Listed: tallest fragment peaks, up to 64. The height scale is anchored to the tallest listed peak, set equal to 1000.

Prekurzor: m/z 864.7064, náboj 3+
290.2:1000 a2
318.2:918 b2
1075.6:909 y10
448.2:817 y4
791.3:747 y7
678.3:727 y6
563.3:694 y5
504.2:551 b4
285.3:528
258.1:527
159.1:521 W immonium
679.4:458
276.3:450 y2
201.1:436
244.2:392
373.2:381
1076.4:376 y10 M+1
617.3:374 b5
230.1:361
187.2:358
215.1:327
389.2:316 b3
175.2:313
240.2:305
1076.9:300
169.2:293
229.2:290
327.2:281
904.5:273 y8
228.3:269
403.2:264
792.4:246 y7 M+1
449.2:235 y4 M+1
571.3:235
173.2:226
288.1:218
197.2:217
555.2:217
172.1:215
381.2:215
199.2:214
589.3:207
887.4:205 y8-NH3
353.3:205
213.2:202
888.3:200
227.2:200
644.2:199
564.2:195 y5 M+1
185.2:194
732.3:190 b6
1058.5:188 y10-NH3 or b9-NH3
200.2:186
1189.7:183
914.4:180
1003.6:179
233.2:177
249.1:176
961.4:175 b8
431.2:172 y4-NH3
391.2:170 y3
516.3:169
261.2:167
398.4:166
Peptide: MWADIDNDNEAEIGNLIDDGDEK (0.99)
Intensity explained: 49%
Backbone bonds with an ion: 14 of 22
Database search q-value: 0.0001
Protein: Zinc finger protein on ecdysone puffs isoform X1 (LOC408565, A0A7M7R4I6)
Residues: 697-719
Organism: Apis mellifera
Observed mass: 2591.097 Da
Residues whose order the peaks leave open: M1-W2, N7-D8, N9-I13, G14-N15, E22-K23

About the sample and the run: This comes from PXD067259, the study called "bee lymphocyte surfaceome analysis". Source organism: Apis mellifera. Sample conditions: material: hemocytes; extract: cell-surface tryptic shaving peptides. Protease for the digest: trypsin. Instrument: Orbitrap Exploris 240, HCD. The fragment scans are low resolution (about ±0.5 m/z).